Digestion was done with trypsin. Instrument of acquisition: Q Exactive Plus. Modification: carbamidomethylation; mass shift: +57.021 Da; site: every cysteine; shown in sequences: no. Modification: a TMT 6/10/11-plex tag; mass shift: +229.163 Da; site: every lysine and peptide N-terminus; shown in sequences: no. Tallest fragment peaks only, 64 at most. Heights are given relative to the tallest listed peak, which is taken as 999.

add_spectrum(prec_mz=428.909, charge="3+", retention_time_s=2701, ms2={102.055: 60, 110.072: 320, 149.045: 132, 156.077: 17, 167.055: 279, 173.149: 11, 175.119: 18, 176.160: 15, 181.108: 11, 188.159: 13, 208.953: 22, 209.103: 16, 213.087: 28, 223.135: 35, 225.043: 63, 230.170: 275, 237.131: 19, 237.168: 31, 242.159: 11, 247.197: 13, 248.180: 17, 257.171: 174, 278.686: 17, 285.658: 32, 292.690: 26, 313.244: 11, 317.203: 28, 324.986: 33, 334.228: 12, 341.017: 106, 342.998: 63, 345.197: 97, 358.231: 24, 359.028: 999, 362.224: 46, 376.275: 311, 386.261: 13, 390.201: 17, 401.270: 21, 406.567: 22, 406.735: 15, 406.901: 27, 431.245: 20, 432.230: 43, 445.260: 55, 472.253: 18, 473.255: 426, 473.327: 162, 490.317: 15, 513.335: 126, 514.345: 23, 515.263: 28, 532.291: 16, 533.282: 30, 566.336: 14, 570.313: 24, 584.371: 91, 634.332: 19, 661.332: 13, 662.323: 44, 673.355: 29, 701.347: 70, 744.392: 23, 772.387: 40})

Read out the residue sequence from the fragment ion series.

Precursor record: m/z 428.909 | charge 3+ | neutral mass 1283.705 Da.

y series, read from the C-terminus, starting from water plus a proton (19.018):
y1 376.275: +357.257 = K(+229.16)
y2 513.335: +137.060 = H
y3 584.371: +71.036 = A
Last y ion to MH+: 700.34 = a gap, left open

b series, reading in from the N-terminus, initial value a proton (1.007):
b1 345.197: +344.190 = D with the terminal +229.16
b2 473.255: +128.058 = Q
b3 570.313: +97.058 = P
b4 701.347: +131.034 = M
b5 772.387: +71.040 = A
Going from the last b ion to the whole peptide (MH+ minus water): 494.31 = a gap that could be H + K(+229.16)

The peptide assignment is DQPMAHK, for which the calculated mass is 1283.706 Da.

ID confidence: 99%
Ion assignments: 376.275: y1, 513.335: y2, 257.171: y2^2, 584.371: y3, 292.690: y3^2, 406.735: y5^2, 345.197: b1, 473.255: b2, 570.313: b3, 701.347: b4, 772.387: b5, 317.203: a1, 445.260: a2, 673.355: a4, 744.392: a5, 110.072: imm H, 230.170: cleaved tag